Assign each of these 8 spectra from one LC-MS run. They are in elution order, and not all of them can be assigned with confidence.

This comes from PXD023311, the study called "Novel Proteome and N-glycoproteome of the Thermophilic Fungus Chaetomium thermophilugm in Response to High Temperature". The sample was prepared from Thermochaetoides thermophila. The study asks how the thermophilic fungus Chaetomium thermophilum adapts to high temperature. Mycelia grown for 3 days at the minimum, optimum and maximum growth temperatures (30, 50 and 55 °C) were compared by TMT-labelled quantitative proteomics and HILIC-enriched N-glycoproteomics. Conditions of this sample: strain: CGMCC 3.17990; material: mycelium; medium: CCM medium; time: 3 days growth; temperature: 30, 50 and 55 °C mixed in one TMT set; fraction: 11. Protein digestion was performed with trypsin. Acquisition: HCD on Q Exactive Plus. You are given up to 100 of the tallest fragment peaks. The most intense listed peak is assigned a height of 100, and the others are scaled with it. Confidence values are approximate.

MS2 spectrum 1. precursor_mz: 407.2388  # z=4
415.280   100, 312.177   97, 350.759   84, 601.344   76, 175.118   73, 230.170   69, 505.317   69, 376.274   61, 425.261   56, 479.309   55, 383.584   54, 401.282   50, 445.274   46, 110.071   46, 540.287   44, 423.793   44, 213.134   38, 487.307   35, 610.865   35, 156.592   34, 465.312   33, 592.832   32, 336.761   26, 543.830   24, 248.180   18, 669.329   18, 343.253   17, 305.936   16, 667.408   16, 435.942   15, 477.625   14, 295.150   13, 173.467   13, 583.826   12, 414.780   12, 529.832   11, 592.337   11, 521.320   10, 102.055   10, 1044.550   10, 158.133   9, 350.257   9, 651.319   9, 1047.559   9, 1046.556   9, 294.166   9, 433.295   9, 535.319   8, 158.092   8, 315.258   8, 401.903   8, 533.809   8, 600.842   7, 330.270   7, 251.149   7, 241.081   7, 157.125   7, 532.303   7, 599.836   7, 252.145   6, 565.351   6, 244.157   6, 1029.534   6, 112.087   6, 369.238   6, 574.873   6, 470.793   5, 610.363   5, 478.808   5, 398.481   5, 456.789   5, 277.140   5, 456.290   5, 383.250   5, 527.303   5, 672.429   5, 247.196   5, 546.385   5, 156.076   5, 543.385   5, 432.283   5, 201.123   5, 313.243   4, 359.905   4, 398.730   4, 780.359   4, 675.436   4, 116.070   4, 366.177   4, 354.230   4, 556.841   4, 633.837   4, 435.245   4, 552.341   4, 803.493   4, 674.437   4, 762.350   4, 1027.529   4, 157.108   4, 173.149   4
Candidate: (+229.16)-IK(+229.16)EQEDLHR
How sure: high
Lower-ranked matches: none found
Monoisotopic mass: 1624.9302 Da
Precursor error: -2.6 ppm
Observed mass: 1624.926 Da
Stretches of unproven order: none
Ions assigned: 415.28 (b3^2+), 312.18 (y2), 350.76 (b2^2+), 601.34 (b6^2+), 175.12 (y1), 230.17 (intact tag), 425.26 (y3), 479.31 (b4^2+), 110.07 (Imm-H), 540.29 (y4), 213.13 (y3^2+), 487.31 (int(K(+229.16)E)), 156.59 (y2^2+), 592.83 (b6-NH3^2+), 543.83 (b5^2+), 669.33 (y5), 343.25 (b1), 295.15 (y2-NH3), 592.34 (b6-H2O^2+), 102.06 (Imm-E), 651.32 (y5-H2O), 294.17 (y2-H2O), 535.32 (b5-NH3^2+), 158.09 (y1-NH3), 315.26 (a1), 251.15 (int(LH)), 112.09 (Imm-R-NH3), 470.79 (b4-NH3^2+), 780.36 (y6-NH3), 366.18 (int(DLH)), 633.84 (y8-NH3^2+), 157.11 (y1-H2O)

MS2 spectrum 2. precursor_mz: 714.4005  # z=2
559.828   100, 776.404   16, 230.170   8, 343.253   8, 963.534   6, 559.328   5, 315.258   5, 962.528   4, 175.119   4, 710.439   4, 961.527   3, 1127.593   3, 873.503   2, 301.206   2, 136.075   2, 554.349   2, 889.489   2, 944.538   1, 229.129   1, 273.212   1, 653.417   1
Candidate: (+229.16)-APFVVNNPNAR
How sure: low
Lower-ranked matches: none found
Observed mass: 1426.786 Da
Ions assigned: 230.17 (intact tag), 175.12 (y1), 1127.59 (y10), 301.21 (b1), 229.13 (y2-NH3), 273.21 (a1)

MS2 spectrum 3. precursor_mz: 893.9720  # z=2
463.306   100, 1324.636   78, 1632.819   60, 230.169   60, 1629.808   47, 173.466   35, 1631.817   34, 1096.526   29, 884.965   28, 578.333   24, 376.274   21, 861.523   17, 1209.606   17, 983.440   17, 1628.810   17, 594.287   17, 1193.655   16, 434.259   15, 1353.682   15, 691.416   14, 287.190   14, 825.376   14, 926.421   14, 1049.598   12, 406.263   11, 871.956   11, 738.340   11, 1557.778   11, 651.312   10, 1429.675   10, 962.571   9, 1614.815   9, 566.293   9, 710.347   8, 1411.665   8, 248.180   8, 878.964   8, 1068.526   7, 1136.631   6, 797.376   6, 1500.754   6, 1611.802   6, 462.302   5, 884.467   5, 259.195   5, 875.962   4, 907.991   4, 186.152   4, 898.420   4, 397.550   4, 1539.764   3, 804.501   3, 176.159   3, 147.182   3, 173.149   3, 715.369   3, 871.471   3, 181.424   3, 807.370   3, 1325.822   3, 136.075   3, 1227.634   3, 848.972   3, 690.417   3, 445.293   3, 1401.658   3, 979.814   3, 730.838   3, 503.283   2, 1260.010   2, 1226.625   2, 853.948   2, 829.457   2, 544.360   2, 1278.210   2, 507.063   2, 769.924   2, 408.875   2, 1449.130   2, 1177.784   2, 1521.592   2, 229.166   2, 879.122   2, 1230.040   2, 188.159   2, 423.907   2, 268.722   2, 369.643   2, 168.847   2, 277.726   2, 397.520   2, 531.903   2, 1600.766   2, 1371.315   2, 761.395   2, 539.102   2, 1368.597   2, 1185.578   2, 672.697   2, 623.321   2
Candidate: (+229.16)-GFC(+57.02)GSSTGLLDSK(+229.16)
How sure: high
Lower-ranked matches: none found
Monoisotopic mass: 1785.9337 Da
Precursor error: -2.4 ppm
Observed mass: 1785.929 Da
Stretches of unproven order: none
Ions assigned: 463.31 (y2), 1324.64 (b11), 230.17 (intact tag), 1096.53 (b9), 884.97 (precursor-H2O^2+), 578.33 (y3), 376.27 (y1), 861.52 (y6), 1209.61 (b10), 983.44 (b8), 594.29 (b3), 1193.66 (y10), 434.26 (b2), 1353.68 (y11), 691.42 (y4), 287.19 (b1), 825.38 (b6), 926.42 (b7), 1049.60 (y8), 406.26 (a2), 738.34 (b5), 651.31 (b4), 962.57 (y7), 566.29 (a3), 710.35 (a5), 1411.67 (b12), 1068.53 (a9), 1136.63 (y9), 797.38 (a6), 1500.75 (y12), 259.20 (a1), 898.42 (a7), 804.50 (y5), 807.37 (b6-H2O), 445.29 (y2-H2O)

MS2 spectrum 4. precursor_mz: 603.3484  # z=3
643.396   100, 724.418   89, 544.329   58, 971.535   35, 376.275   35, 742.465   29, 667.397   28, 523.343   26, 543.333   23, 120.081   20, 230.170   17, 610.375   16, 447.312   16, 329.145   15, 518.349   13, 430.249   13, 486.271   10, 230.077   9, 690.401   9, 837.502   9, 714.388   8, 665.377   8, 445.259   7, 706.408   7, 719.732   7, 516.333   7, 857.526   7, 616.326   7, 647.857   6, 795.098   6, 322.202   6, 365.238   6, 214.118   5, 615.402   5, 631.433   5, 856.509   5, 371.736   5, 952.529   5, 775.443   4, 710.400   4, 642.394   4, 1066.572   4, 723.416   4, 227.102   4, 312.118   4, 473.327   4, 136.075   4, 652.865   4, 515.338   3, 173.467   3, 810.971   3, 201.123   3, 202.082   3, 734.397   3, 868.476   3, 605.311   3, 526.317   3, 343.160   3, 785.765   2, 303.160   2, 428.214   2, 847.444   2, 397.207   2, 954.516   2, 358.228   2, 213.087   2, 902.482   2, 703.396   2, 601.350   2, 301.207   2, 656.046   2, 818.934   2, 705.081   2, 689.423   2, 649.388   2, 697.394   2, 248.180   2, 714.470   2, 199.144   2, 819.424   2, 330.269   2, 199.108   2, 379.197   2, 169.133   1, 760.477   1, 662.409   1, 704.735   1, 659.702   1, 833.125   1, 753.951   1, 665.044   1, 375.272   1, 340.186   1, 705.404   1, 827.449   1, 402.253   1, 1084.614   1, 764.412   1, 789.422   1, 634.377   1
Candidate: (+229.16)-GASVVVNDLGGSFK(+229.16)
How sure: high
Lower-ranked matches: none found
Monoisotopic mass: 1807.0245 Da
Precursor error: -0.6 ppm
Observed mass: 1807.023 Da
Stretches of unproven order: G1-A2
Ions assigned: 643.40 (b5), 724.42 (y5), 544.33 (b4), 971.54 (b8), 376.28 (y1), 742.47 (b6), 667.40 (y4), 523.34 (y2), 120.08 (Imm-F), 230.17 (intact tag), 610.38 (y3), 329.15 (int(VND)), 230.08 (int(ND)), 837.50 (y6), 445.26 (b3), 706.41 (y5-H2O), 516.33 (a4), 214.12 (int(VN)), 615.40 (a5), 856.51 (b7), 952.53 (y7), 1066.57 (y8), 202.08 (int(GGS)), 526.32 (b4-H2O), 343.16 (int(NDL)), 428.21 (int(VVND)), 954.52 (b8-NH3), 358.23 (b2), 649.39 (y4-H2O), 714.47 (a6), 199.14 (int(VV)), 1084.61 (b9)

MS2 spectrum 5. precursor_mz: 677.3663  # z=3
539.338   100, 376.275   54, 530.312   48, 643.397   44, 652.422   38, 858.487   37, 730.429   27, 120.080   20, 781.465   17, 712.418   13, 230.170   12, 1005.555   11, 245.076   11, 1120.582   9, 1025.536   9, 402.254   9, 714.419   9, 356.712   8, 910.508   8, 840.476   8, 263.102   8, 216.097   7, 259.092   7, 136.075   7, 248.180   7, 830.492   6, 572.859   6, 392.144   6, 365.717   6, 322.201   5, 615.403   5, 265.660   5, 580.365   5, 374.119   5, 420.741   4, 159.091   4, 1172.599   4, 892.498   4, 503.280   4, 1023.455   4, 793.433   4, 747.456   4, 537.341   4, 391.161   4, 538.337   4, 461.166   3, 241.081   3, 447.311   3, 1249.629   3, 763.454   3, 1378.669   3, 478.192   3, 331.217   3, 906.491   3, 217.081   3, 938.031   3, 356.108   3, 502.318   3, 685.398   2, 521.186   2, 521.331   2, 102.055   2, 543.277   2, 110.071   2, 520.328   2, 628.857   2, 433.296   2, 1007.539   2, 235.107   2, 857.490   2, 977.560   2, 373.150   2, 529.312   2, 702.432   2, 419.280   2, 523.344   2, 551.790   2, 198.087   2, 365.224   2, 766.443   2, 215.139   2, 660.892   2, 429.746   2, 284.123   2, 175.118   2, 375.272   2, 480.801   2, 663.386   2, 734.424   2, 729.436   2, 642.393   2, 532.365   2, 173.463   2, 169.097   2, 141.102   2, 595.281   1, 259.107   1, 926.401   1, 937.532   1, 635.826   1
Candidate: (+229.16)-TAQLSQFDEELYK(+229.16)
How sure: high
Lower-ranked matches: none found
Monoisotopic mass: 2029.0774 Da
Precursor error: -0.1 ppm
Observed mass: 2029.077 Da
Stretches of unproven order: none
Ions assigned: 539.34 (y2), 376.28 (y1), 530.31 (b3), 643.40 (b4), 652.42 (y3), 858.49 (b6), 730.43 (b5), 120.08 (Imm-F), 781.47 (y4), 712.42 (b5-H2O), 230.17 (intact tag), 1005.56 (b7), 245.08 (int(DE)), 1120.58 (b8), 1025.54 (y6), 402.25 (b2), 910.51 (y5), 840.48 (b6-H2O), 263.10 (int(FD)), 216.10 (int(SQ)), 259.09 (int(EE)), 136.08 (Imm-Y), 830.49 (a6), 392.14 (int(FDE)), 615.40 (a4), 374.12 (int(DEE)), 1172.60 (y7), 892.50 (y5-H2O), 391.16 (int(QFD)), 241.08 (int(EE-H2O)), 1249.63 (b9), 763.45 (y4-H2O), 1378.67 (b10), 478.19 (int(SQFD)), 331.22 (b1), 217.08 (int(DE-CO)), 356.11 (int(DEE-H2O)), 502.32 (a3), 521.19 (int(FDEE)), 521.33 (y2-H2O), 102.06 (Imm-E), 235.11 (int(FD-CO)), 977.56 (a7), 702.43 (a5), 198.09 (int(SQ-H2O))

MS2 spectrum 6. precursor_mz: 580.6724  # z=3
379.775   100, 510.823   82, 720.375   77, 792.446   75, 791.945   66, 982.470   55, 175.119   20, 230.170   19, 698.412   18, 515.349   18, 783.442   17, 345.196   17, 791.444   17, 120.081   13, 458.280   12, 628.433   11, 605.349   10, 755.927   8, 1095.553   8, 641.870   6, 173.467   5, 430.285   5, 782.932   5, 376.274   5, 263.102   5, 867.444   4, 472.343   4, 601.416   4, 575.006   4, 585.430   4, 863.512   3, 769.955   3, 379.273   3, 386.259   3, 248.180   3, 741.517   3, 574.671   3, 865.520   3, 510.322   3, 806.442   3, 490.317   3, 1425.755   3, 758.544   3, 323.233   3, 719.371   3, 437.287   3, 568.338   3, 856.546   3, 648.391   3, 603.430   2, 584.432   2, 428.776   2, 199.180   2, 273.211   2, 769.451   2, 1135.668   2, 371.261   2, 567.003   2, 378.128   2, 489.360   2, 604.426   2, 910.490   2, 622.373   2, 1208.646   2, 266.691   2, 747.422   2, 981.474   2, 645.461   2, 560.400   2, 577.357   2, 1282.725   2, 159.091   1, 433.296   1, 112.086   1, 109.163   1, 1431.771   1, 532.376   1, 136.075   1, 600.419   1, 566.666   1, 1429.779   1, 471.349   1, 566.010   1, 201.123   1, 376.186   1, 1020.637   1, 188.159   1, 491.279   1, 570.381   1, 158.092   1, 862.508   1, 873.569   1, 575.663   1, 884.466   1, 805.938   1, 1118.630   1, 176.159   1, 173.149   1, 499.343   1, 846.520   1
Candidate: (+229.16)-DIFDFDLIK(+229.16)R
How sure: high
Lower-ranked matches: none found
Monoisotopic mass: 1739.0024 Da
Precursor error: -4.0 ppm
Observed mass: 1738.995 Da
Stretches of unproven order: none
Ions assigned: 379.78 (y4^2+), 510.82 (y6^2+), 720.38 (b4), 982.47 (b6), 175.12 (y1), 230.17 (intact tag), 698.41 (y9^2+), 515.35 (y2-NH3), 345.20 (b1), 120.08 (Imm-F), 458.28 (b2), 628.43 (y3-NH3), 605.35 (b3), 1095.55 (b7), 641.87 (y8^2+), 430.29 (a2), 263.10 (int(FD)), 867.44 (b5), 575.01 (precursor-H2O^3+ iso1), 741.52 (y4-NH3), 574.67 (precursor-H2O^3+), 758.54 (y4), 323.23 (y3^2+), 437.29 (y5^2+), 568.34 (y7^2+), 856.55 (y5-NH3), 584.43 (int(LIK(+229.16))), 428.78 (y5-NH3^2+), 1135.67 (y7), 371.26 (y4-NH3^2+), 378.13 (int(DFD)), 1208.65 (b8), 266.69 (y2^2+), 645.46 (y3), 577.36 (a3), 1282.73 (y8), 112.09 (Imm-R-NH3), 532.38 (y2), 471.35 (int(IK(+229.16))), 376.19 (int(IFD)), 1020.64 (y6), 158.09 (y1-NH3), 873.57 (y5), 1118.63 (y7-NH3)

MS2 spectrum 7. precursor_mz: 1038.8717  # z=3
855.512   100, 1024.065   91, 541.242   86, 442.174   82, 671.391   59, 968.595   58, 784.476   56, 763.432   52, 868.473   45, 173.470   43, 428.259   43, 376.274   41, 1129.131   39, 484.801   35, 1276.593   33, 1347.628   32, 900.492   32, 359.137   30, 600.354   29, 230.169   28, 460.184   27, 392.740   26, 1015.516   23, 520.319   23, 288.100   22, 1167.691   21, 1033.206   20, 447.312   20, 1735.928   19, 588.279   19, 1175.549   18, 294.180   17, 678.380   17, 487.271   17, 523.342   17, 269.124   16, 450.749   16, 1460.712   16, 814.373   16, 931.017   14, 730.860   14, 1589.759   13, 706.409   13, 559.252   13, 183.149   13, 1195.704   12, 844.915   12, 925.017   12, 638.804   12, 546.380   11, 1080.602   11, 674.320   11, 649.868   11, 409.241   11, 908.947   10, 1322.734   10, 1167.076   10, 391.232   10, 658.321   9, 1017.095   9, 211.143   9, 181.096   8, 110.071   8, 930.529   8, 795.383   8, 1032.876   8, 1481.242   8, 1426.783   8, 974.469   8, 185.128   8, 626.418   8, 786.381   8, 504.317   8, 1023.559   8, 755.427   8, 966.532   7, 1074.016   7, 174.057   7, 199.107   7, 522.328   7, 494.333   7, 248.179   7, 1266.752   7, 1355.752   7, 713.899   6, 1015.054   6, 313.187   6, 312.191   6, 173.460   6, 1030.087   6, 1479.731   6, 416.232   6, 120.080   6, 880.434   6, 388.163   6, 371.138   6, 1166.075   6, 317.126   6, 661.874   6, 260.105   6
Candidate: (+229.16)-GEAIAIAIAQMGAVELATC(+57.02)DHGC(+57.02)VAK(+229.16)
How sure: high
Lower-ranked matches: none found
Monoisotopic mass: 3113.6077 Da
Precursor error: -4.6 ppm
Observed mass: 3113.593 Da
Stretches of unproven order: G1-E2, A9-Q10
Ions assigned: 855.51 (b7), 671.39 (b5), 968.60 (b8), 784.48 (b6), 763.43 (y5), 376.27 (y1), 1276.59 (y9), 1347.63 (y10), 900.49 (y6), 600.35 (b4), 230.17 (intact tag), 1015.52 (y7), 1167.69 (b10), 1033.21 (precursor-NH3^3+), 447.31 (y2), 588.28 (y8^2+), 1175.55 (y8), 487.27 (b3), 450.75 (y6^2+), 1460.71 (y11), 730.86 (y11^2+), 1589.76 (y12), 706.41 (y4), 844.92 (y13^2+), 638.80 (y9^2+), 546.38 (y3), 674.32 (y10^2+), 908.95 (y15^2+), 110.07 (Imm-H), 795.38 (y12^2+), 1032.88 (precursor-H2O^3+), 1426.78 (b13), 974.47 (y16^2+), 185.13 (int(AI)), 786.38 (y12-H2O^2+), 1074.02 (y18^2+), 1355.75 (b12), 313.19 (int(IAQ)), 416.23 (b2), 880.43 (y14^2+), 388.16 (int(AQMG)), 1166.08 (y20^2+), 317.13 (int(QMG)), 260.11 (int(QM))

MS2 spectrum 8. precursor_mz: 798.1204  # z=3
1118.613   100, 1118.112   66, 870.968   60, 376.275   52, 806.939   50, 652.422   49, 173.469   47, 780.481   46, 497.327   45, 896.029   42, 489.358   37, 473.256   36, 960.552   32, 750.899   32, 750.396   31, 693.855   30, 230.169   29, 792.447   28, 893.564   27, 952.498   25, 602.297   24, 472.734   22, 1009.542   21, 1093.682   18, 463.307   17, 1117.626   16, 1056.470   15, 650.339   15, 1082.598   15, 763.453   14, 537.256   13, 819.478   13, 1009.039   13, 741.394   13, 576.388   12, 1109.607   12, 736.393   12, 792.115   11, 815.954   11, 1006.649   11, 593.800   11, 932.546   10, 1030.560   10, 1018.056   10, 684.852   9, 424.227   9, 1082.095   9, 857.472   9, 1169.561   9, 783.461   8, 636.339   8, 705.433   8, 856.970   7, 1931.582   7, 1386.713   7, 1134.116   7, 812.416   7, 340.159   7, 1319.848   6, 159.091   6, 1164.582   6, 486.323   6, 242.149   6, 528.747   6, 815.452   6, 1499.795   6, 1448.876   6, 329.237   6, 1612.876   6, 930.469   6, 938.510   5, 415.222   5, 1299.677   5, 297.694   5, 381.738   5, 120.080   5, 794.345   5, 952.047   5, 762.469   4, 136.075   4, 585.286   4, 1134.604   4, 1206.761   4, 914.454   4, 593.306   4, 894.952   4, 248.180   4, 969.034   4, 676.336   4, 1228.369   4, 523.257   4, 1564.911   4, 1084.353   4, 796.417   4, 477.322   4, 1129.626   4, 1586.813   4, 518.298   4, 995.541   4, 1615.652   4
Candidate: (+229.16)-GADEARDELLSLLQYLK(+229.16)
How sure: high
Lower-ranked matches: none found
Monoisotopic mass: 2391.3415 Da
Precursor error: -0.9 ppm
Observed mass: 2391.339 Da
Stretches of unproven order: G1-A2, A5-R6
Ions assigned: 870.97 (b14^2+), 376.28 (y1), 806.94 (b13^2+), 652.42 (y3), 780.48 (y4), 896.03 (y13^2+), 489.36 (y2), 473.26 (b3), 960.55 (y14^2+), 750.90 (b12^2+ iso1), 750.40 (b12^2+), 693.86 (b11^2+), 230.17 (intact tag), 792.45 (precursor-NH3^3+), 893.56 (y5), 952.50 (b15^2+), 602.30 (b4), 472.73 (b7^2+), 1009.54 (y15-NH3^2+), 1093.68 (y7), 1056.47 (b8-NH3), 650.34 (b10^2+), 763.45 (y4-NH3), 537.26 (b8^2+), 1009.04 (b16^2+), 741.39 (b12-H2O^2+), 792.12 (precursor-H2O^3+), 1006.65 (y6), 593.80 (b9^2+), 1018.06 (y15^2+), 684.85 (b11-H2O^2+), 1169.56 (b9-NH3), 1386.71 (b11), 812.42 (b6-NH3), 1319.85 (y9), 242.15 (int(LQ)), 528.75 (b8-NH3^2+), 1499.80 (b12), 1448.88 (y10), 1612.88 (b13), 415.22 (b6^2+), 1299.68 (b10), 952.05 (y14-NH3^2+), 762.47 (y4-H2O), 136.08 (Imm-Y), 585.29 (b9-NH3^2+), 1206.76 (y8), 518.30 (int(LLQY))